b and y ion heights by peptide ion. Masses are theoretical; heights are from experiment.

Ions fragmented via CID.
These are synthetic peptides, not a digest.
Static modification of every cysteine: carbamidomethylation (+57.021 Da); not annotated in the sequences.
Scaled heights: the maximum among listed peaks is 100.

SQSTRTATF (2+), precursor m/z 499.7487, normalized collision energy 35
166.086 23 y1
216.098 42 b2
267.134 35 y2
303.130 8 b3
331.167 1 b6++
338.171 2 y3
366.685 1 b7++
392.203 1 y7++
404.178 3 b4
417.209 47 b8++
439.219 9 y4
456.233 8 y8++
560.279 18 b5
595.320 15 y5
661.326 8 b6
696.367 19 y6
732.363 43 b7
783.400 100 y7
833.411 31 b8

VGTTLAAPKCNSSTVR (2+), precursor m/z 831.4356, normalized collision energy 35
258.145 1 b3
274.187 1 y2
359.193 1 b4
375.235 1 y3
420.253 1 b9++
462.267 9 y4
472.277 1 b5
476.237 1 y8++
500.268 1 b10++
524.764 8 y9++
543.314 3 b6
549.299 1 y5
557.290 2 b11++
560.282 4 y10++
600.806 1 b12++
614.351 2 b7
644.322 1 b13++
652.343 7 y12++
663.342 3 y6
694.846 1 b14++
702.867 7 y13++
711.404 1 b8
744.380 2 b15++
753.391 7 y14++
781.901 5 y15++
823.373 20 y7
839.499 1 b9
951.468 3 y8
999.529 1 b10
1048.520 100 y9
1113.572 1 b11
1119.557 45 y10
1190.595 22 y11
1200.604 1 b12
1287.636 1 b13
1303.679 3 y12
1388.684 1 b14
1404.726 1 y13
1487.752 2 b15
1505.774 1 y14

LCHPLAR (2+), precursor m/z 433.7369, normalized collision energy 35
175.119 5 y1
228.650 4 y4++
246.156 8 y2
274.122 32 b2
297.180 90 y5++
311.163 1 b5++
346.681 1 b6++
359.240 4 y3
377.195 27 y6++
411.181 51 b3
456.293 88 y4
508.234 1 b4
593.352 100 y5
621.318 3 b5
692.355 4 b6
753.382 2 y6

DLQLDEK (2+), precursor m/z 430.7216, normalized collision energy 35
147.113 7 y1
229.118 34 b2
252.637 1 y4++
276.155 15 y2
316.666 14 y5++
357.177 23 b3
373.208 7 y6++
391.182 18 y3
470.261 6 b4
504.266 55 y4
585.288 12 b5
632.325 100 y5
714.330 6 b6
745.409 5 y6

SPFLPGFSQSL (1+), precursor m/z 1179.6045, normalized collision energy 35
347.193 1 y3
434.225 1 y4
445.245 1 b4
542.297 1 b5
581.293 3 y5
599.319 2 b6
735.367 100 y7
746.387 5 b7
833.419 2 b8
848.451 15 y8
961.478 8 b9
995.520 2 y9
1048.510 8 b10

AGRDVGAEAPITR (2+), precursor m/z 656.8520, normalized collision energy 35
276.167 3 y2
285.167 9 b3
314.164 1 b7++
378.685 1 b8++
379.214 1 y7++
389.251 2 y3
400.194 30 b4
414.204 4 b9++
457.259 2 y9++
462.730 6 b10++
486.303 20 y4
499.262 4 b5
519.272 2 b11++
557.341 100 y5
569.796 12 b12++
592.823 9 y11++
621.333 7 y12++
627.321 18 b7
686.383 14 y6
756.363 69 b8
757.420 34 y7
814.442 46 y8
827.401 32 b9
913.510 45 y9
924.453 2 b10
1028.537 20 y10
1037.537 14 b11
1138.585 14 b12
1184.638 1 y11

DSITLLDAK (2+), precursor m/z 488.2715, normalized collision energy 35
147.113 5 y1
203.066 3 b2
218.150 4 y2
223.634 1 y4++
280.176 1 y5++
316.150 14 b3
333.177 12 y3
387.242 14 y7++
417.198 9 b4
430.758 3 y8++
446.261 17 y4
530.282 6 b5
559.345 14 y5
643.366 7 b6
660.393 100 y6
758.393 7 b7
773.477 10 y7
829.430 6 b8
860.509 1 y8

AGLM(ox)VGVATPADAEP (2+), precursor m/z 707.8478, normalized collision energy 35
242.150 2 b3
245.113 2 y2
316.150 2 y3
389.185 5 b4
431.177 1 y4
488.254 12 b5
502.214 3 y5
545.275 5 b6
599.267 85 y6
644.344 52 b7
700.315 38 y7
715.381 27 b8
771.352 28 y8
816.428 74 b9
870.420 2 y9
913.481 2 b10
927.442 10 y10
984.518 5 b11
1026.510 7 y11
1099.545 7 b12
1170.582 15 b13
1173.546 1 y12
1286.630 1 y13
1299.625 100 b14